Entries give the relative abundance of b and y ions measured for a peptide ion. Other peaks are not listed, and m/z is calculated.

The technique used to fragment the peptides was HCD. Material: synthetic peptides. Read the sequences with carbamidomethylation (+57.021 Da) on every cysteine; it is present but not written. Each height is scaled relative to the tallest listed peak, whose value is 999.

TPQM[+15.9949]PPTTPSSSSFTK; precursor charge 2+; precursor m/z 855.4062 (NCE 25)
[1236.6107,999] <y12> / [474.2017,794] <b4> / [618.8090,267] <y12++> / [840.4098,209] <y8> /
[804.8823,207] <y15++> / [756.3560,200] <y14++> / [1139.5579,107] <y11> / [870.4026,83] <b8> /
[1383.6461,77] <y13> / [692.3267,76] <y13++> / [327.1663,63] <b3> / [941.4575,47] <y9> /
[248.1605,41] <y2> / [571.2545,39] <b5> / [199.1077,33] <b2> / [769.3549,25] <b7> /
[1511.7046,22] <y14> / [147.1128,21] <y1> / [1042.5051,17] <y10> / [1462.6519,17] <b14> /
[569.2930,16] <y5> / [395.2289,16] <y3> / [482.2609,16] <y4> / [570.2826,15] <y11++> /
[1563.6996,14] <b15> / [656.3250,12] <y6> / [1315.5835,9] <b13> / [668.3073,8] <b6> /
[1228.5514,7] <b12> / [743.3570,7] <y7> / [1141.5194,4] <b11> / [1054.4874,4] <b10>

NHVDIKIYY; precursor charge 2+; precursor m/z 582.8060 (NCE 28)
[252.1091,999] <b2> / [345.1445,857] <y2> / [579.2885,399] <b5> / [820.4676,386] <b7> /
[492.2691,375] <b8++> / [351.1775,335] <b3> / [707.3835,317] <b6> / [913.5029,305] <y7> /
[525.7845,285] <y8++> / [466.2045,253] <b4> / [182.0812,231] <y1> / [814.4345,200] <y6> /
[410.7374,191] <b7++> / [699.4076,114] <y5> / [586.3235,105] <y4> / [983.5309,71] <b8> /
[354.1954,52] <b6++> / [458.2286,37] <y3>

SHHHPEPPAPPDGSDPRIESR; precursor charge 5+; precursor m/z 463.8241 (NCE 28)
[379.2194,999] <y6++> / [495.7307,672] <b9++> / [614.7994,441] <y11++> / [411.6857,225] <b7++> /
[508.7596,131] <y9++> / [566.2731,117] <y10++> / [725.3114,114] <b6> / [460.2121,106] <b8++> /
[262.1510,71] <y2> / [499.2160,59] <b4> / [544.2570,40] <b10++> / [757.4315,39] <y6> /
[606.2990,35] <y17+++> / [363.1593,34] <b6++> / [225.0982,26] <b2> / [442.5530,18] <y12+++> /
[480.2489,17] <y8++> / [362.1571,16] <b3> / [663.3259,15] <y12++> / [504.2776,15] <y4> /
[175.1190,14] <y1> / [990.4540,13] <b9> / [274.7929,7] <b7+++>

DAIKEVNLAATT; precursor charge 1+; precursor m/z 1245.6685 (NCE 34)
[557.2930,999] <b5> / [656.3614,681] <b6> / [300.1554,363] <b3> / [428.2504,301] <b4> /
[883.4883,264] <b8> / [770.4043,232] <b7> / [954.5255,223] <b9> / [1025.5626,140] <b10> /
[187.0713,118] <b2> / [946.5204,68] <y9> / [1126.6102,66] <b11> / [1059.6045,14] <y10> /
[221.1132,13] <y2> / [1130.6416,11] <y11> / [590.3144,9] <y6> / [689.3828,9] <y7> /
[476.2715,7] <y5>

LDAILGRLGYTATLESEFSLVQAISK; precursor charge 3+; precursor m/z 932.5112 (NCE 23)
[992.5775,999] <y9> / [234.1448,859] <y2> / [845.5091,836] <y8> / [1208.6521,694] <y11> /
[673.3774,624] <b13++> / [1121.6201,595] <y10> / [645.3930,577] <y6> / [546.3246,559] <y5> /
[1337.6947,517] <y12> / [418.2660,488] <y4> / [758.4771,447] <y7> / [794.4407,437] <b15++> /
[1072.6150,348] <b10> / [729.9194,288] <b14++> / [1225.1523,273] <b23++> / [413.2395,256] <b4> /
[909.5516,253] <b9> / [526.3235,239] <b5> / [347.2289,225] <y3> / [1125.6045,225] <b21++> /
[1192.1470,205] <y22++> / [1345.7474,192] <b13> / [976.0122,184] <b18++> / [776.4169,182] <y14++> /
[1135.6050,174] <y21++> / [147.1128,172] <y1>

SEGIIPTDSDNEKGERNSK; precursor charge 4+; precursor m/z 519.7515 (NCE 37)
[632.2998,999] <y11++> / [689.8133,986] <y12++> / [531.2703,349] <y9++> / [818.4479,299] <y7> /
[274.1034,281] <b3> / [217.0819,157] <b2> / [504.2889,153] <y4> / [1061.5334,136] <y9> /
[387.1874,125] <b4> / [947.4905,117] <y8> / [147.1128,115] <y1> / [588.7838,112] <y10++> /
[409.7276,88] <y7++> / [234.1448,72] <y2> / [348.1878,69] <y3> / [1263.5924,61] <y11> /
[1378.6194,48] <y12> / [474.2489,45] <y8++> / [1176.5603,41] <y10> / [930.4583,36] <y17++>

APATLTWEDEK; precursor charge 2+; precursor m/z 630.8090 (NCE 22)
[595.2904,999] <y10++> / [807.3519,437] <y6> / [1092.5208,361] <y9> / [1021.4836,310] <y8> /
[920.4360,254] <y7> / [169.0972,252] <b2> / [276.1554,199] <y2> / [240.1343,188] <b3> /
[706.3043,176] <y5> / [985.4625,153] <b9> / [341.1819,150] <b4> / [454.2660,139] <b5> /
[555.3137,66] <b6> / [520.2249,63] <y4> / [391.1823,59] <y3> / [147.1128,43] <y1> /
[546.7640,40] <y9++> / [1114.5051,30] <b10> / [870.4356,27] <b8> / [1189.5735,26] <y10> /
[741.3930,22] <b7> / [460.7216,9] <y7++> / [511.2455,3] <y8++>

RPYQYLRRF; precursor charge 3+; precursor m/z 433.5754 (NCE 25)
[571.8089,999] <y8++> / [545.2831,209] <b4> / [254.1611,169] <b2> / [417.2245,168] <b3> /
[166.0863,93] <y1> / [377.7216,82] <y5++> / [708.3464,81] <b5> / [322.1874,68] <y2> /
[489.2694,57] <b7++> / [273.1452,56] <b4++> / [523.2825,56] <y7++> / [296.1899,34] <y4++> /
[441.7509,28] <y6++>